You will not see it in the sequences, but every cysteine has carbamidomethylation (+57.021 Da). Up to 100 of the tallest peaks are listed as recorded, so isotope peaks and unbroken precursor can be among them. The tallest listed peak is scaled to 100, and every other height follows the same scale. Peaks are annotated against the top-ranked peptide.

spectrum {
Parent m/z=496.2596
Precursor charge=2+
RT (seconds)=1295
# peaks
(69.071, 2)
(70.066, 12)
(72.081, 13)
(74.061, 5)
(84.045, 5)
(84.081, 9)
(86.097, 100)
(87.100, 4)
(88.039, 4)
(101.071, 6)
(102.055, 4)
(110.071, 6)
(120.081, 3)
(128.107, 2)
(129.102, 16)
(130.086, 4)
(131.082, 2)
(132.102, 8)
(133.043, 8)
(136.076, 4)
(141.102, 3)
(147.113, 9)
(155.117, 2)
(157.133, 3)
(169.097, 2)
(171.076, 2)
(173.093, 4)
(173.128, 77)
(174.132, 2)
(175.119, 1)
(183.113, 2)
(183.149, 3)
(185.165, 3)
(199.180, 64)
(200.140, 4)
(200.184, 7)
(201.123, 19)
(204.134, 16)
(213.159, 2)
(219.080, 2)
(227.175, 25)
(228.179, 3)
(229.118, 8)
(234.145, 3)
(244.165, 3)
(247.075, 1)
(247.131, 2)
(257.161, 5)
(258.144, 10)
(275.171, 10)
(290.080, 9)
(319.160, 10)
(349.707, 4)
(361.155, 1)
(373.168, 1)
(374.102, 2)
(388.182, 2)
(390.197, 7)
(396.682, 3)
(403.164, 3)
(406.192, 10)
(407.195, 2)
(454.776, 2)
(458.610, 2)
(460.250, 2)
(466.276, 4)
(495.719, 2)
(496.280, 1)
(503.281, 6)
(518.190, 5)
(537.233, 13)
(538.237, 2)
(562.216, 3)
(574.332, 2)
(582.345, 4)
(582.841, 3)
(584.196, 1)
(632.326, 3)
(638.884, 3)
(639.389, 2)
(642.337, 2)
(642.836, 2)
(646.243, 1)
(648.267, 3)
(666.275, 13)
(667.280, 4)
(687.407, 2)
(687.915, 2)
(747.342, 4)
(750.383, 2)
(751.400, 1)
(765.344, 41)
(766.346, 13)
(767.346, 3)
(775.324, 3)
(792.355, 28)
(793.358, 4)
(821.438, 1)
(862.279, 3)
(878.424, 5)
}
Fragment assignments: imm V 72.081; imm E-H2O 84.045; imm K-NH3 84.081; imm L/I 86.097; imm L/I isotope 87.100; imm E 102.055; y(1)-H2O 129.102; y(1)-NH3 130.086; y(1) 147.113; IV-CO internal 185.165; a(2) 199.180; a(2) isotope 200.184; VE-CO internal 201.123; y(2) 204.134; IV internal 213.159; MS internal 219.080; b(2) 227.175; b(2) isotope 228.179; VE internal 229.118; y(3) 319.160; y(4)-H2O 388.182; y(4) 406.192; y(4) isotope 407.195; y(5) 537.233; y(5) isotope 538.237; y(6)-H2O 648.267; y(6) 666.275; y(6) isotope 667.280; y(7) 765.344; y(7) isotope 766.346; y(7) 2nd isotope 767.346; y(8) 878.424
Candidate sequences:
* IIVEMSN[Deamidated]GK (confidence 0.99)
Theoretical neutral mass: 990.5056 Da | Explained intensity: 56% | Species: Nezara viridula | Observed mass: 990.505 Da | Order not shown by the fragments: none

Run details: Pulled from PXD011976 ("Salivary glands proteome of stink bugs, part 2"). Source species: Nezara viridula. The sample: material: salivary glands; sex and stage: mature female; extract: soluble protein extract, trypsin digest. Cleaved with trypsin. Mass spectrometer: Q Exactive Plus.